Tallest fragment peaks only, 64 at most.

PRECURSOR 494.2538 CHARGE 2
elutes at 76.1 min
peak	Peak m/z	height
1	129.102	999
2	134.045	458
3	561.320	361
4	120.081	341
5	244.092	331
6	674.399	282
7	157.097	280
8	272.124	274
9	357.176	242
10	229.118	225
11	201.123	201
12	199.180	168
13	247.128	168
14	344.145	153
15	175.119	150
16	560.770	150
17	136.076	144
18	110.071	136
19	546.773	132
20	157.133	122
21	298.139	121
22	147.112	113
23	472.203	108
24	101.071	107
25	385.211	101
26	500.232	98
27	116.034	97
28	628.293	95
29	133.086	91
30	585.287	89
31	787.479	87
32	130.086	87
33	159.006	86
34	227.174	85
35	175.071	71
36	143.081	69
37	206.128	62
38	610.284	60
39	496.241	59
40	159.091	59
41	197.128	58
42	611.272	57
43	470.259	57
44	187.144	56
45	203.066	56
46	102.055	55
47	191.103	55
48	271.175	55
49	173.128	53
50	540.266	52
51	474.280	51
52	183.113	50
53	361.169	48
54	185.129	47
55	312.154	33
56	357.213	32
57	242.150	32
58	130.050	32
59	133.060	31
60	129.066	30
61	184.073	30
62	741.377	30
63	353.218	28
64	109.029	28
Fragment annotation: 134.045 -> y1+ +D | 247.128 -> y2+ +L | 157.097 -> b2+ +GV | 272.124 -> b3+ +D | 385.211 -> b4+ +L | 500.232 -> b5+ +D | 628.293 -> b6+ +Q | 741.377 -> b7+ +L | 116.034 -> y1-H2O+ | 229.118 -> y2-H2O+ | 470.259 -> y4-H2O+ | 585.287 -> y5-H2O+ | 610.284 -> b6-H2O+ | 611.272 -> b6-NH3+ | 129.102 -> a2+ | 357.213 -> a4+ | 344.145 -> internal DLD | 357.176 -> internal LDQ | 472.203 -> internal DLDQ | 101.071 -> immonium Q
First choice: GVDLDQLLD 99%
Molecular formula: C42H70N10O17
Precursor error: +1.0 ppm
Intensity explained: 46%
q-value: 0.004
Source protein: 40S ribosomal protein S15 (RpS15, Q7JZW2)
Stretches of unproven order: G1-V2

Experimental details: Source species: Drosophila melanogaster. The digestion used trypsin. Fragmentation by HCD; spectra measured on Q Exactive.